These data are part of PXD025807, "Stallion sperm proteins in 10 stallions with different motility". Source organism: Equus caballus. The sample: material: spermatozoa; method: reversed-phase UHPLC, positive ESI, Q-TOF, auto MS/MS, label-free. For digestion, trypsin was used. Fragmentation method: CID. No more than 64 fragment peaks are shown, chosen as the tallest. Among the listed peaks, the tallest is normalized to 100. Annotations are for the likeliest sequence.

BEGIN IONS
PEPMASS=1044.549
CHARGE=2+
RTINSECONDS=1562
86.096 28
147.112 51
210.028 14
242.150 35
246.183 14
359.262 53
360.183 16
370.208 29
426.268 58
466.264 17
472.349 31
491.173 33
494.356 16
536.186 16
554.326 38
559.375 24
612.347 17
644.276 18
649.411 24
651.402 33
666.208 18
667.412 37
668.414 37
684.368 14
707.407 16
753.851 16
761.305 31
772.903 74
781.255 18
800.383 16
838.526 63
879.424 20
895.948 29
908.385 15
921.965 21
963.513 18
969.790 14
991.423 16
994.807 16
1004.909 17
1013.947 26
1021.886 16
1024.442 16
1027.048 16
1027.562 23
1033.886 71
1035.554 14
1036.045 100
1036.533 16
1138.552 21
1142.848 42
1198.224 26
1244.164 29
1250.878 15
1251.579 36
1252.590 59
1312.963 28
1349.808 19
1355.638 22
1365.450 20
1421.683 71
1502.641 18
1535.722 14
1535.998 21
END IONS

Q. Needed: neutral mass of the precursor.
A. The expression (m/z − 1.00728) × 2 evaluates to 2087.083 Da.

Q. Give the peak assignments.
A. 86.10 [Imm-L/I]; 147.11 [y1+]; 246.18 [y2+]; 359.26 [y3+]; 370.21 [int. LQQ]; 426.27 [b4+]; 472.35 [y4+]; 554.33 [b5+]; 559.38 [y5+]; 667.41 [b6+]; 707.41 [b7-NH3+]; 895.95 [y16++]; 1035.55 [precursor-H2O++]; 1036.05 [precursor-NH3++]; 1251.58 [y11+]; 1421.68 [y13+]

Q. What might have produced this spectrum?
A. AILQQLGLNSTC[Carbamidomethyl]DDSILVK, 99%

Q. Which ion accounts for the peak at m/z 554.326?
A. Assignment for m/z 554.326: b5+, i.e. the first 5 residues (AILQQ), charge 1+.

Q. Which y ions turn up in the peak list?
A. y1, y2, y3, y4, y5, y11, y13 and y16.

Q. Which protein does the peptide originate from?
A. hexokinase (HK1, A0A5F5PLX4), residues 823 to 841.

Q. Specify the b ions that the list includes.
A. b4, b5 and b6.